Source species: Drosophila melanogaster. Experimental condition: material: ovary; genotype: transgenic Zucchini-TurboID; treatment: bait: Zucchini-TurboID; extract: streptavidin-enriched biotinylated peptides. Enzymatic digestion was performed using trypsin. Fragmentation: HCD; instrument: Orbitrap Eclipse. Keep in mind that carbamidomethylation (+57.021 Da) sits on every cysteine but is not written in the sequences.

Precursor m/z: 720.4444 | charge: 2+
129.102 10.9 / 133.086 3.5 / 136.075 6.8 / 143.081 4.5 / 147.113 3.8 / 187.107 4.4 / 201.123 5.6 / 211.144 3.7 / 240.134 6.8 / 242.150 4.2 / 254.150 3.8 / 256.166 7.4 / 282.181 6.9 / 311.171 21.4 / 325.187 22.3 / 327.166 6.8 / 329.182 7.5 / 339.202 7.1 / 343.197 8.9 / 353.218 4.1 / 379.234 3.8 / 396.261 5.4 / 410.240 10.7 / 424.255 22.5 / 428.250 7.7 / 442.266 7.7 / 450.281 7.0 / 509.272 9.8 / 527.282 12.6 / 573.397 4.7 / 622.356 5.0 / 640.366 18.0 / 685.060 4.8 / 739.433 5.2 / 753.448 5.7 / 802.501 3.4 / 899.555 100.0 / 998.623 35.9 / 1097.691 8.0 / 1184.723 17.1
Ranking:
1) AAISVVPSAASLIIK (0.99)
Theoretical neutral mass: 1438.8759 Da
Precursor error: -1.2 ppm
Cleavages seen: 8 of 14
Observed mass: 1438.874 Da
Residues whose order the peaks leave open: S8-A10, S11-I14
Fragment assignments:
ion	m/z
y_9	899.56
y_10	998.62
b_5-H2O	424.26
b_4-H2O	325.19
y_12	1184.72
internal PSAASL	527.28
y_1-H2O	129.10
b_4	343.20
y_11	1097.69
b_5	442.27
b_3	256.17
y_9++	450.28
internal PSAA	327.17
internal IS	201.12
y_5	573.40
b_2	143.08
internal SV	187.11
y_1	147.11
y_8	802.50